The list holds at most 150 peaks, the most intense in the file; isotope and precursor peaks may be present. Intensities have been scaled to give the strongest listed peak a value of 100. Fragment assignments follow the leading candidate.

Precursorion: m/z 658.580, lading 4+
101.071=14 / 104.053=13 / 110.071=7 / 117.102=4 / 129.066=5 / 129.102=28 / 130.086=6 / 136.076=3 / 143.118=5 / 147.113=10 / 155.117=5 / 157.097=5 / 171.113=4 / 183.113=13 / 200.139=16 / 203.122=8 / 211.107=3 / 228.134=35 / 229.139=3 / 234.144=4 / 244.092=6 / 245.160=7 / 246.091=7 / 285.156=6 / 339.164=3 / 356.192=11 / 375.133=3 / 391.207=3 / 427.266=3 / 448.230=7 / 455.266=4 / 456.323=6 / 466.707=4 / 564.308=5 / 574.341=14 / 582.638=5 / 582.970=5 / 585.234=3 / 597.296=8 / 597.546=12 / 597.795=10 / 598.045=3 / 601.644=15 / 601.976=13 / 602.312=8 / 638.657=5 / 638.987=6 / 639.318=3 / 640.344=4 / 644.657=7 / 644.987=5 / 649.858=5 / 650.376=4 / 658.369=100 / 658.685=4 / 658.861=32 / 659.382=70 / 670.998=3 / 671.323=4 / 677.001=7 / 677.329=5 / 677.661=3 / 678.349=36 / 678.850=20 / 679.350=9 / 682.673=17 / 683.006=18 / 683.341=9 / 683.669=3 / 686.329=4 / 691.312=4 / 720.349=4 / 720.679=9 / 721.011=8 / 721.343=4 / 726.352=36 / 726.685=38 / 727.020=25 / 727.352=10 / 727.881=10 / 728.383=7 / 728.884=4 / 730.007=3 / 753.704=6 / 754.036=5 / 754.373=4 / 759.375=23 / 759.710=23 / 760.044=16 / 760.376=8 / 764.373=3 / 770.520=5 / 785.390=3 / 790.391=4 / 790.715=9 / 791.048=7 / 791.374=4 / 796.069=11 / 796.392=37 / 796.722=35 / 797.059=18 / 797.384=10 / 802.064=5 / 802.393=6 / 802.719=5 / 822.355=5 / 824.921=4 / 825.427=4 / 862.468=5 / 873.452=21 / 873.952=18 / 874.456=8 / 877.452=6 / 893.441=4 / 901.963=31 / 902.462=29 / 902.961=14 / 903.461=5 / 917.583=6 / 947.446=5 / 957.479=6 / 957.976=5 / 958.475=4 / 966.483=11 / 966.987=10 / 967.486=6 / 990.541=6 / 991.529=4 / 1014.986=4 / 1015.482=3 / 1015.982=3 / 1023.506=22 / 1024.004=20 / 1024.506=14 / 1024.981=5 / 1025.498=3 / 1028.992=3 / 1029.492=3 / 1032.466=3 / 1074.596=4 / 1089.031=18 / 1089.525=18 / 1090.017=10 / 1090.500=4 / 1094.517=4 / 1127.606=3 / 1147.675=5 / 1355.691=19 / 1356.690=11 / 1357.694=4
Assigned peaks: {"147.113": "y1", "234.144": "y2", "764.373": "y6", "877.452": "y7", "990.541": "y8", "1127.606": "y9", "564.308": "y9++", "1355.691": "y11", "678.349": "y11++", "727.881": "y12++", "824.921": "y14++", "873.452": "y15++", "582.638": "y15+++", "901.963": "y16++", "601.644": "y16+++", "966.483": "y17++", "644.657": "y17+++", "1023.506": "y18++", "682.673": "y18+++", "1089.031": "y19++", "726.352": "y19+++", "759.375": "y20+++", "802.064": "y21+++", "129.066": "b2", "228.134": "b3", "356.192": "b4", "455.266": "b5", "129.102": "y1-H2O", "130.086": "y1-NH3", "893.441": "y16-NH3++", "957.479": "y17-H2O++", "1014.986": "y18-NH3++", "339.164": "b4-NH3", "101.071": "a2", "200.139": "a3", "427.266": "a5", "157.097": "GV internal", "244.092": "NE internal", "246.091": "MN internal", "285.156": "GVQ internal", "375.133": "MNE internal", "391.207": "PGHV internal", "104.053": "M immonium", "110.071": "H immonium", "229.139": "b3 iso1", "582.970": "y15+++ iso1", "601.976": "y16+++ iso1", "602.312": "y16+++ iso2", "644.987": "y17+++ iso1", "678.850": "y11++ iso1", "679.350": "y11++ iso2", "683.006": "y18+++ iso1", "683.341": "y18+++ iso2", "726.685": "y19+++ iso1", "727.020": "y19+++ iso2", "727.352": "y19+++ iso3", "728.383": "y12++ iso1", "728.884": "y12++ iso2", "759.710": "y20+++ iso1", "760.044": "y20+++ iso2", "760.376": "y20+++ iso3", "802.393": "y21+++ iso1", "825.427": "y14++ iso1", "873.952": "y15++ iso1", "874.456": "y15++ iso2", "902.462": "y16++ iso1", "902.961": "y16++ iso2", "903.461": "y16++ iso3", "957.976": "y17-H2O++ iso1", "958.475": "y17-H2O++ iso2", "966.987": "y17++ iso1", "967.486": "y17++ iso2", "1015.482": "y18-NH3++ iso1", "1015.982": "y18-NH3++ iso2", "1024.004": "y18++ iso1", "1024.506": "y18++ iso2", "1089.525": "y19++ iso1", "1356.690": "y11 iso1", "1357.694": "y11 iso2"}
Candidates:
1. AGVQVMNEGPGHVPMHLIRENMSK (prob. 0.99)
Molecular formula: C111H183N35O33S3; Theoretical neutral mass: 2630.2880 Da; Bonds covered: 17 of 23; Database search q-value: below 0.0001; Protein match: Phosphomethylpyrimidine synthase (thiC, B2UN46); Taxon: Akkermansia muciniphila; Observed mass: 2630.291 Da

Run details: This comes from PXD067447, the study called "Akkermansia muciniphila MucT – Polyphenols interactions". The sample was sourced from Akkermansia muciniphila ATCC BAA-835. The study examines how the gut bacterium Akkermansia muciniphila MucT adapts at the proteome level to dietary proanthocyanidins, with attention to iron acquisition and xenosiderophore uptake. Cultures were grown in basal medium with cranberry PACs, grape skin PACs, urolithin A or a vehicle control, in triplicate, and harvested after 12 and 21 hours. The enzyme used for digestion was trypsin. Instrument and fragmentation method: Orbitrap Exploris 480, HCD.